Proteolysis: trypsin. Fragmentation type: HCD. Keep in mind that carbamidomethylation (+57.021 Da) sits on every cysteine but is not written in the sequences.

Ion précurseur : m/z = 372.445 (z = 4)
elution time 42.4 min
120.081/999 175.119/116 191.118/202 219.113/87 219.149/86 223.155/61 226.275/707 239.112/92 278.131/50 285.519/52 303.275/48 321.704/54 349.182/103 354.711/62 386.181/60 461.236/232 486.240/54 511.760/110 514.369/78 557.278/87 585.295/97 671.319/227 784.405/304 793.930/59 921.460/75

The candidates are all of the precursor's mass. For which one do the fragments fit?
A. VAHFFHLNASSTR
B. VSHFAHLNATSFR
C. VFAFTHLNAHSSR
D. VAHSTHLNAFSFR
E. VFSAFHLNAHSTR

Option C, VFAFTHLNAHSSR.

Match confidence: 0.99
Peak assignments:
120.081: imm F
175.119: y1
191.118: internal FA-CO
219.113: internal FA
219.149: a2
239.112: internal TH
349.182: y3
386.181: internal FTH
461.236: y8²⁺
486.240: y4
511.760: y9²⁺
557.278: y5
585.295: y10²⁺
671.319: y6
784.405: y7
921.460: y8